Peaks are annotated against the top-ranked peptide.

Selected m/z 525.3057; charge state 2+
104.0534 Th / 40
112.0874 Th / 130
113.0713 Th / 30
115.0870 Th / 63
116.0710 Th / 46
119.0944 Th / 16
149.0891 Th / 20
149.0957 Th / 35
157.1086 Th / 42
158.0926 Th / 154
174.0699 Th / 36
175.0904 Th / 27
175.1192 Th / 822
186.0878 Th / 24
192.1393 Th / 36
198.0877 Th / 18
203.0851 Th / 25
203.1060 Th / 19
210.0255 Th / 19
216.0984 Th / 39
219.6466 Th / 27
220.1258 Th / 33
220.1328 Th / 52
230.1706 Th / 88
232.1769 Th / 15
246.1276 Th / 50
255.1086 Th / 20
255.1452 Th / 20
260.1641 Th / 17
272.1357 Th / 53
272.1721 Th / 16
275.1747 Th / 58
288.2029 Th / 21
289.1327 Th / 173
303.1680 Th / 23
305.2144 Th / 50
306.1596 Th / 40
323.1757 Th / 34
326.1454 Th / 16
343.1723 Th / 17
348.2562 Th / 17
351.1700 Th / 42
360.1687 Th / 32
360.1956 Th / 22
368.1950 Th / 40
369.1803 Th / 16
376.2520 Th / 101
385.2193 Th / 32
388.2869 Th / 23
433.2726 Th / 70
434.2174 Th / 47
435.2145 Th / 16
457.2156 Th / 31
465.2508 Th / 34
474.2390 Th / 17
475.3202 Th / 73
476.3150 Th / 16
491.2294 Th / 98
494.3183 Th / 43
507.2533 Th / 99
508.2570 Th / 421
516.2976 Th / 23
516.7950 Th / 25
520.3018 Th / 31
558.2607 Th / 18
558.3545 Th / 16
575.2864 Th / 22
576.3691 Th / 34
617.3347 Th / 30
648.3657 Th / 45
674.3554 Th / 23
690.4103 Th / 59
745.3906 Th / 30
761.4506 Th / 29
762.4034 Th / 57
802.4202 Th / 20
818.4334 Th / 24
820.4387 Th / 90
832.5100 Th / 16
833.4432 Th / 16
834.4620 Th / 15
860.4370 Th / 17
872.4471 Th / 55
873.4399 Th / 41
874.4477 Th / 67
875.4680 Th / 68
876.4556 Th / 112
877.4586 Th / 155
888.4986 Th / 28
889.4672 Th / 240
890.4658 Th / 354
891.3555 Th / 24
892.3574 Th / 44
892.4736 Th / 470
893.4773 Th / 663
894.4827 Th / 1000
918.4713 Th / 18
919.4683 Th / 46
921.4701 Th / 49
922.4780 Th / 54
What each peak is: 112.0874 imm. R-NH3, 157.1086 y1-H2O, 158.0926 y1-NH3, 175.1192 y1, 272.1357 y2-NH3, 305.2144 cleaved tag, 343.1723 y3-NH3, 348.2562 a1, 360.1956 y3, 376.2520 b1, 457.2156 y4-NH3, 474.2390 y4, 475.3202 b2, 516.2976 precursor-H2O(2+), 516.7950 precursor-NH3(2+), 558.2607 y5-NH3, 558.3545 b3-H2O, 575.2864 y5, 576.3691 b3, 674.3554 y6, 690.4103 b4, 761.4506 b5
Interpretation: (tmtpro)-AVTNANR, 0.99
PTMs: a TMTpro tag on the N-terminus
Chemical formula: C37[13C]7H77N13[15N]2O14
Theoretical neutral mass: 1048.5950 Da
Matched intensity: 23%
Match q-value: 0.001
Residues the ladder does not order: none

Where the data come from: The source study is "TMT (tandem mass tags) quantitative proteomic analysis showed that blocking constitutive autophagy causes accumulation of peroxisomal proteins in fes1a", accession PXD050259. The biological material was derived from Arabidopsis thaliana. Sample conditions: material: seedlings; medium: MS solid medium. Proteins were subjected to digestion with trypsin. Fragmentation: HCD; instrument: Q Exactive HF.